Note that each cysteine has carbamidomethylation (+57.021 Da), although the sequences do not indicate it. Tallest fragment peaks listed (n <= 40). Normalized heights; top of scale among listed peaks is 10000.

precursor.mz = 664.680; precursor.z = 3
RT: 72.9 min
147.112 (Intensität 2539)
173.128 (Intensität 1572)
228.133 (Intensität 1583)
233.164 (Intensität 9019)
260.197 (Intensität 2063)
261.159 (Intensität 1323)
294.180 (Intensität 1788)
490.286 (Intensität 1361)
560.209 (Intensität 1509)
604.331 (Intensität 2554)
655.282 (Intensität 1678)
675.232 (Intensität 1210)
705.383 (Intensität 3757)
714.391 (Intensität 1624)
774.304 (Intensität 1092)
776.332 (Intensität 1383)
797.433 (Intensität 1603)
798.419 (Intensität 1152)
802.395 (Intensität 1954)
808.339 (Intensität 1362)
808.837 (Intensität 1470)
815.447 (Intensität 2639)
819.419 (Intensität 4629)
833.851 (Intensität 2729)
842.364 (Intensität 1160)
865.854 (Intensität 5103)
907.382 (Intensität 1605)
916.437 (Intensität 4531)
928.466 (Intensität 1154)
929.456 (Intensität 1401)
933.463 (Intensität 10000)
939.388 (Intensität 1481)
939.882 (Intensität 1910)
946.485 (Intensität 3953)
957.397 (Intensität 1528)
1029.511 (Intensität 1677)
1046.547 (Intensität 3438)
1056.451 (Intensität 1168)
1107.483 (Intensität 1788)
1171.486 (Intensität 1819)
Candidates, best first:
1) LKNINMTMINNTNTELK - 0.99
Molecular formula: C83H146N24O28S2
Calculated monoisotopic mass: 1991.0180 Da
Protein match: Oligopeptide ABC transporter (Binding lipoprotein) (BATR1942_03350, A0ABM5LUU7)
Position in protein: 245-261
Protein's organism: Bacillus atrophaeus
Measured neutral mass: 1991.018 Da
Annotated peaks:
147.112 (Intensität 2539) <y1>
173.128 (Intensität 1572) <unknown>
228.133 (Intensität 1583) <int NI>
233.164 (Intensität 9019) <unknown>
260.197 (Intensität 2063) <y2>
261.159 (Intensität 1323) <unknown>
294.180 (Intensität 1788) <unknown>
490.286 (Intensität 1361) <y4>
560.209 (Intensität 1509) <unknown>
604.331 (Intensität 2554) <y5>
655.282 (Intensität 1678) <unknown>
675.232 (Intensität 1210) <unknown>
705.383 (Intensität 3757) <y6>
714.391 (Intensität 1624) <b6>
774.304 (Intensität 1092) <unknown>
776.332 (Intensität 1383) <unknown>
797.433 (Intensität 1603) <b7-H2O>
798.419 (Intensität 1152) <b7-NH3>
802.395 (Intensität 1954) <b14 2+>
808.339 (Intensität 1362) <unknown>
808.837 (Intensität 1470) <unknown>
815.447 (Intensität 2639) <b7>
819.419 (Intensität 4629) <y7>
833.851 (Intensität 2729) <unknown>
842.364 (Intensität 1160) <unknown>
865.854 (Intensität 5103) <unknown>
907.382 (Intensität 1605) <unknown>
916.437 (Intensität 4531) <y8-NH3>
928.466 (Intensität 1154) <b8-H2O>
929.456 (Intensität 1401) <b8-NH3>
933.463 (Intensität 10000) <y8>
939.388 (Intensität 1481) <unknown>
939.882 (Intensität 1910) <unknown>
946.485 (Intensität 3953) <b8>
957.397 (Intensität 1528) <unknown>
1029.511 (Intensität 1677) <y9-NH3>
1046.547 (Intensität 3438) <y9>
1056.451 (Intensität 1168) <unknown>
1107.483 (Intensität 1788) <unknown>
1171.486 (Intensität 1819) <unknown>

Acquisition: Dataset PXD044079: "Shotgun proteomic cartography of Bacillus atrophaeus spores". This one is from Bacillus atrophaeus ATCC 9372. Sample conditions: strain: ATCC 9372; material: spores; extract: SDS-PAGE single band, trypsin digest. Proteolysis: trypsin. Which instrument? Q Exactive HF.